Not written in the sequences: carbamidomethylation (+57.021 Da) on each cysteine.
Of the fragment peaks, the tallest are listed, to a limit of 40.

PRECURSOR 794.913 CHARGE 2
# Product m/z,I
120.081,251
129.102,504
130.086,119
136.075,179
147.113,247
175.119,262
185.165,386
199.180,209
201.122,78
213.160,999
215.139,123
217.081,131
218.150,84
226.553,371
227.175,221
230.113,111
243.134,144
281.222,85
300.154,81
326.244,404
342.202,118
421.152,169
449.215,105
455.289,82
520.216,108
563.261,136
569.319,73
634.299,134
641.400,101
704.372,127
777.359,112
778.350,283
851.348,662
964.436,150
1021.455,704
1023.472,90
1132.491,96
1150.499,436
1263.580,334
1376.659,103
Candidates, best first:
#1 VLILEGLGCANCAAK (confident, 99%)
Formula: C67H117N19O21S2
Bonds covered: 11 of 14
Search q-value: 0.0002
Assignments: 129.102 y1-H2O+, 130.086 y1-NH3+, 147.113 y1+, 185.165 a2+, 199.180 internal-LI-CO, 201.122 y2-NH3+, 213.160 b2+, 215.139 internal-LE-CO, 218.150 y2+, 227.175 internal-LI, 243.134 internal-LE, 300.154 internal-LEG, 326.244 b3+, 449.215 y4+, 563.261 y5+, 634.299 y6+, 851.348 y8+, 964.436 y9+, 1021.455 y10+, 1132.491 y11-H2O+, 1150.499 y11+, 1263.580 y12+, 1376.659 y13+

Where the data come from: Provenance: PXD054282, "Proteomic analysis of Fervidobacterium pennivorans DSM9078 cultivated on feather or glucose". The sample originates from Fervidobacterium pennivorans DSM 9078. The sample: strain: DSM 9078; genome: CP003260. The enzyme used for digestion was trypsin. MS used: Orbitrap Exploris 480.